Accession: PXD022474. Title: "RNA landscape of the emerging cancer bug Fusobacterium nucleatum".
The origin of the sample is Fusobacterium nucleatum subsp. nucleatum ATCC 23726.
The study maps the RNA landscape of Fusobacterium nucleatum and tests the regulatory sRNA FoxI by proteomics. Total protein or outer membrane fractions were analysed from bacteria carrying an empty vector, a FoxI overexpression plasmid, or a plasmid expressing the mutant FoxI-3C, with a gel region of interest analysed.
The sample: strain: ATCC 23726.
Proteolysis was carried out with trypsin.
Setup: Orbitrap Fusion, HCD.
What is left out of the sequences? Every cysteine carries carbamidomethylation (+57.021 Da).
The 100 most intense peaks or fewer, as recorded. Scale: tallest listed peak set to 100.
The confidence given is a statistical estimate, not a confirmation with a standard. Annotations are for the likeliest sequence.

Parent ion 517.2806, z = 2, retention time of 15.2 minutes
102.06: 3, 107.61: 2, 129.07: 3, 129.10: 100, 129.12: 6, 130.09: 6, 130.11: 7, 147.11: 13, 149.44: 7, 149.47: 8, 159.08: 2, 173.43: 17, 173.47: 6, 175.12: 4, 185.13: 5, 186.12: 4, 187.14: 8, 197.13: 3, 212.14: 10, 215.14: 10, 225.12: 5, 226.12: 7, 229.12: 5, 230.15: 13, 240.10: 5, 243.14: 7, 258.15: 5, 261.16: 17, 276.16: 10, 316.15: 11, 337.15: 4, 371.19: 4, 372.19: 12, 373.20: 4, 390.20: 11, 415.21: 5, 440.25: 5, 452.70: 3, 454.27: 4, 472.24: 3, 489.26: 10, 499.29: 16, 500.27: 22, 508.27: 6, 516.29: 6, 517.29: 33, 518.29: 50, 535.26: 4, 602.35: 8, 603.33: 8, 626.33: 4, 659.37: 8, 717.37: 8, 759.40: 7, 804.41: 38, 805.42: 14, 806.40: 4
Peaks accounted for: 102.06 (immonium E); 129.10 (y1-H2O+); 130.09 (y1-NH3+); 130.11 (y1-H2O+ 13C); 147.11 (y1+); 212.14 (b2-H2O+); 230.15 (b2+); 261.16 (y2+); 316.15 (int(SDI)); 372.19 (y3-H2O+); 373.20 (y3-H2O+ 13C); 390.20 (y3+); 472.24 (y4-NH3+); 489.26 (y4+); 508.27 (prec-H2O++); 602.35 (y5+); 717.37 (y6+); 804.41 (y7+); 805.42 (y7+ 13C)
Match: TKSDIVENK, 99%
Molecular formula: C43H76N12O17
Backbone bonds with an ion: 7 of 8
From protein: Sigma-54 interaction domain protein (atoC, D5RBS7)
Protein positions: 389-397
Species: Fusobacterium nucleatum
Residues whose order the peaks leave open: T1-K2